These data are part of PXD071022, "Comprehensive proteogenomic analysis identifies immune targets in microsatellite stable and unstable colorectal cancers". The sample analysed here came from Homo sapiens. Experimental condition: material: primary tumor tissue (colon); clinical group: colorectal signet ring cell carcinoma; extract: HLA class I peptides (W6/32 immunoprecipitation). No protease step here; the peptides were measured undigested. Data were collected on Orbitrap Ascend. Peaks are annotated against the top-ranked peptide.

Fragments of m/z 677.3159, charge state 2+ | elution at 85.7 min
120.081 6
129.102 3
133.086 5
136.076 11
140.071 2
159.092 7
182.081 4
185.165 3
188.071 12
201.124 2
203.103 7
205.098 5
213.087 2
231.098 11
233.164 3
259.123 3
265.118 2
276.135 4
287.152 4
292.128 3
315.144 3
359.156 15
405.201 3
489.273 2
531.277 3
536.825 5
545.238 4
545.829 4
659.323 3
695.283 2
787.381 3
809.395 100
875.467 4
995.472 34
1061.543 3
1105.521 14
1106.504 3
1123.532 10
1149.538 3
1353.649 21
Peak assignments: y1 +W 205.098, y2 +S 292.128, y6 809.395, y6(2+) 405.201, y7 +W 995.472, y8 +Q 1123.532, b2 +TE 231.098, b3 +Q 359.156, b4 +W 545.238, b9 1149.538, y8-H2O 1105.521, y8-NH3 1106.504, b2-H2O 213.087, a2 203.103, int QW-CO 287.152, int QW 315.144, Y immonium 136.076, W immonium 159.092
First choice: TEQWPYRTSW
How sure: secure
Theoretical neutral mass: 1352.6149 Da
Bonds covered: 5 of 9
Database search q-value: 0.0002
Source protein: Kinase D-interacting substrate of 220 kDa (KIDINS220, Q9ULH0)
Location: 972-981
Measured neutral mass: 1352.617 Da